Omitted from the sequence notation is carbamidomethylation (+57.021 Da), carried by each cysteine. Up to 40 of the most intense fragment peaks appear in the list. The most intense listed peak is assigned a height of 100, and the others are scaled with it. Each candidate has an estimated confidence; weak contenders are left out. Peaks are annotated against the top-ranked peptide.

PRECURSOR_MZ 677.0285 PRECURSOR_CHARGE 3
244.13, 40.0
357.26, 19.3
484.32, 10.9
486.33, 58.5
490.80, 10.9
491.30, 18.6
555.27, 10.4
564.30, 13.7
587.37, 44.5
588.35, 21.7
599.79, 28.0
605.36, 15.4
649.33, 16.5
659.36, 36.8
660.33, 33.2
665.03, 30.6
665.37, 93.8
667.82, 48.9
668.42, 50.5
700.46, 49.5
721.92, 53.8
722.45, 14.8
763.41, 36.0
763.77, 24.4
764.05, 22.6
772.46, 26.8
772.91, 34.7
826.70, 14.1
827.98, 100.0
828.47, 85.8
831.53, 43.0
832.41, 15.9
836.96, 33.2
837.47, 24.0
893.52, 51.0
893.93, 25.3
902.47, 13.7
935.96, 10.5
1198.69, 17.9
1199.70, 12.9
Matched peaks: y(2) +PK (244.13); y(3) +L (357.26); y(4) +E (486.33); y(5) +T (587.37); y(6) +I (700.46); y(7) +M (831.53); y(8) +A (902.47); y(12)(2+) (665.03); b(12)(2+) (564.30); b(13) +A (1198.69); b(15)(2+) +MI (721.92); b(16)(2+) +T (772.46); b(17)(2+) +E (836.96); b(18)(2+) +L (893.52); b(11)-H2O(2+) (490.80); b(12)-H2O(2+) (555.27); b(16)-H2O(2+) (763.41); b(17)-H2O(2+) (827.98); y(5)+i (588.35); y(7)+i (832.41); b(13)+i (1199.70)
Match: AASVAGLMITT[Dehydrated]EAMITELPK (confidence 15%) or AASVAGLMIT[Dehydrated]TEAMITELPK (confidence 15%)
The fragments leave the site open.

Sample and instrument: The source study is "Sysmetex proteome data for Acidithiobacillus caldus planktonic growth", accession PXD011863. Sample species: Acidithiobacillus caldus. Sample details: material: planktonic cells. Digestion protease: trypsin. Acquired on LTQ Orbitrap Elite. Fragment masses are of low resolution, good to about 0.5 m/z.